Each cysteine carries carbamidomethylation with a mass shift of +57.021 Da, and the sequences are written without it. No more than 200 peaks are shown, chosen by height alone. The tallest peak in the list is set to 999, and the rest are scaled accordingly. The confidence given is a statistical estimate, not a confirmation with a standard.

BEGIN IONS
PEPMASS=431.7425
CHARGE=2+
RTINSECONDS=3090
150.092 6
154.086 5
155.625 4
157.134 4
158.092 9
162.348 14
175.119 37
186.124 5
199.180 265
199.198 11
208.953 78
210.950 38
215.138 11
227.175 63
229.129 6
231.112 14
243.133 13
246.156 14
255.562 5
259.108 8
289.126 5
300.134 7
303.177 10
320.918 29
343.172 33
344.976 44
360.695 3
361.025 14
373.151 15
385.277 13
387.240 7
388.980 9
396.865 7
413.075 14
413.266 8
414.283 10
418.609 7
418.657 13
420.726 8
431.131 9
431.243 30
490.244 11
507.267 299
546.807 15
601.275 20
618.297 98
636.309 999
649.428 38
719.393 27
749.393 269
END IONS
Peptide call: LLEFNAR
Assignment confidence: almost certain, 98%
PTMs: none
Molecular formula: C39H63N11O11
Share of listed intensity explained: 79%
Backbone bonds with an ion: 5 of 6
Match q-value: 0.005
Measured neutral mass: 861.470 Da
Order taken from the database: F4-N5
Ions assigned:
158.092 y1-17
175.119 y1
199.180 a2
215.138 int(LE-28)
227.175 b2
229.129 y2-17
243.133 int(LE)
246.156 y2
343.172 y3-17
490.244 y4-17
507.267 y4
618.297 y5-18
636.309 y5
749.393 y6

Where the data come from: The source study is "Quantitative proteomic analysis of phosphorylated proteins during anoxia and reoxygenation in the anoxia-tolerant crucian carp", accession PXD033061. The material is from Carassius carassius. The sample: material: brain; extract: phosphopeptides (TiO2 enrichment). The digesting enzyme was trypsin. The mass spectrometer was Q Exactive.